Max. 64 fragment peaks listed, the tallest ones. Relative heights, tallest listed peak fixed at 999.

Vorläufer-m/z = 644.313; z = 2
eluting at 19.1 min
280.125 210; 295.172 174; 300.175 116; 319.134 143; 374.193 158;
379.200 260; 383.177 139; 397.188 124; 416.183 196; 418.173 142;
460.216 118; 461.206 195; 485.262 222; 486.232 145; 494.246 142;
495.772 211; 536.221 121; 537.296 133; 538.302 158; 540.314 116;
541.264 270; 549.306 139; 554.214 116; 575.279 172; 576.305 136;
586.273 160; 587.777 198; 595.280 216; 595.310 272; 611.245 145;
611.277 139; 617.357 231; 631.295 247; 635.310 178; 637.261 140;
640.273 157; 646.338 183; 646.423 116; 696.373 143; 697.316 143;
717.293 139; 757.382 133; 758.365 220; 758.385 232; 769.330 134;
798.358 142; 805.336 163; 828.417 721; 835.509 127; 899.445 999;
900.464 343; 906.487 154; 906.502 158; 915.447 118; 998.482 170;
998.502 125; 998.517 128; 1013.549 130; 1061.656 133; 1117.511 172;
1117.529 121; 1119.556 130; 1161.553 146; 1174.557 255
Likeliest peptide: LGSMAAYGFN(deam)KK
Chance of being right: 75%
Competing matches: none close
Peak labels:
280.125 210 n/a; 295.172 174 n/a; 300.175 116 n/a; 319.134 143 n/a; 374.193 158 n/a;
379.200 260 y6++; 383.177 139 n/a; 397.188 124 n/a; 416.183 196 n/a; 418.173 142 n/a;
460.216 118 b5; 461.206 195 n/a; 485.262 222 n/a; 486.232 145 n/a; 494.246 142 n/a;
495.772 211 n/a; 536.221 121 n/a; 537.296 133 y4; 538.302 158 n/a; 540.314 116 n/a;
541.264 270 n/a; 549.306 139 n/a; 554.214 116 n/a; 575.279 172 n/a; 576.305 136 n/a;
586.273 160 n/a; 587.777 198 y11++; 595.280 216 n/a; 595.310 272 n/a; 611.245 145 n/a;
611.277 139 n/a; 617.357 231 n/a; 631.295 247 n/a; 635.310 178 p-H2O++; 637.261 140 n/a;
640.273 157 n/a; 646.338 183 n/a; 646.423 116 n/a; 696.373 143 n/a; 697.316 143 n/a;
717.293 139 n/a; 757.382 133 y6; 758.365 220 n/a; 758.385 232 n/a; 769.330 134 n/a;
798.358 142 n/a; 805.336 163 n/a; 828.417 721 y7; 835.509 127 n/a; 899.445 999 y8;
900.464 343 n/a; 906.487 154 n/a; 906.502 158 n/a; 915.447 118 n/a; 998.482 170 n/a;
998.502 125 n/a; 998.517 128 n/a; 1013.549 130 n/a; 1061.656 133 n/a; 1117.511 172 n/a;
1117.529 121 y10; 1119.556 130 n/a; 1161.553 146 n/a; 1174.557 255 y11

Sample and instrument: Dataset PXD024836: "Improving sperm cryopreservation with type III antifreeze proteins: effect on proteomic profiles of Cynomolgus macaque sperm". The sample: organism: Macaca fascicularis; material: sperm. The protease here was trypsin. Instrument: timsTOF Pro.